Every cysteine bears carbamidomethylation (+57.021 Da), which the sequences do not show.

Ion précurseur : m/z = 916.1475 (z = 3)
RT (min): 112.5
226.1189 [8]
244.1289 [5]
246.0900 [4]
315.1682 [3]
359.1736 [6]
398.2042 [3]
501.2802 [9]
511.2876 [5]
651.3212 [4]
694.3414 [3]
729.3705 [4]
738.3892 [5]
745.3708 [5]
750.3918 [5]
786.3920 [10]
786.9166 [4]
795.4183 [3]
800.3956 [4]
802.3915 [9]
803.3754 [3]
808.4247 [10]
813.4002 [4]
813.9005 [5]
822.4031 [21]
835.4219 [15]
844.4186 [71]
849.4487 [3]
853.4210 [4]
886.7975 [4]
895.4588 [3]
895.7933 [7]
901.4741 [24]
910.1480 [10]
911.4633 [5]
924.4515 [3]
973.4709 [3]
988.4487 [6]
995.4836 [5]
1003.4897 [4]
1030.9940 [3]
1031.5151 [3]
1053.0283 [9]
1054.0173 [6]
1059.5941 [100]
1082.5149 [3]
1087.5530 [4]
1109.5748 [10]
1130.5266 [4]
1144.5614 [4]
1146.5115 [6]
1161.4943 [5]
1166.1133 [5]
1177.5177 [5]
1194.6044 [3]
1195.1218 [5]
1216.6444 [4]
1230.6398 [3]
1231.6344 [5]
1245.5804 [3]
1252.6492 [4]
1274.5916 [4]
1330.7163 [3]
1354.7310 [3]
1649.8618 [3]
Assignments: none
Top hit: no confident match
Measured neutral mass: 2745.421 Da

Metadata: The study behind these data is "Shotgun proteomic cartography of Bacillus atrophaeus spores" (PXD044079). The sample derives from Bacillus atrophaeus ATCC 9372. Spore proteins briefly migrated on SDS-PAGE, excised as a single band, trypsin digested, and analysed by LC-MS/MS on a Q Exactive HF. The sample: strain: ATCC 9372; material: spores; extract: SDS-PAGE single band, trypsin digest. Digestion protease: trypsin. Acquired on Q Exactive HF.